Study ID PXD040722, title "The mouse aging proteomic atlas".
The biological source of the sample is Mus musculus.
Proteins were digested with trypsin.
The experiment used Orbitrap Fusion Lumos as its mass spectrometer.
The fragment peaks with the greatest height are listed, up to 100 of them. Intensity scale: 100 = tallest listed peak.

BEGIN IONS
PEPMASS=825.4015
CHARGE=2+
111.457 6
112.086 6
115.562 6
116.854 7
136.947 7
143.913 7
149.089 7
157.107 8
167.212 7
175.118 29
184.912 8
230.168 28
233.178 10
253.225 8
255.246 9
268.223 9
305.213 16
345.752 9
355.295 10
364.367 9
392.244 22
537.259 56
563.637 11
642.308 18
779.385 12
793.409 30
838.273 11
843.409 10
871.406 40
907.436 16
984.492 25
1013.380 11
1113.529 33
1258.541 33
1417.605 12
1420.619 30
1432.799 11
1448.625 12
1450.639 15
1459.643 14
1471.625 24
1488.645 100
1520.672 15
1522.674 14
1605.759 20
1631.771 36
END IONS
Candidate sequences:
1. [TMTpro]-SSM[Dioxidation]TQLESSTSR, 85%
Molecular formula: C58[13C]7H113N17[15N]2O28S
Mass error: -0.9 ppm
Explained intensity: 38%
Species: Mus musculus
Precursor neutral mass: 1648.788 Da
Order not shown by the fragments: S2-M3, S8-S11
Peak identities: 112.09 is Imm-R-NH3, 157.11 is y1-H2O+, 175.12 is y1+, 305.21 is cleaved tag, 392.24 is b1+, 537.26 is y5+, 642.31 is b3+, 779.39 is y7+, 843.41 is a5+, 871.41 is b5+, 907.44 is y8+, 984.49 is b6+, 1113.53 is b7+, 1258.54 is y11+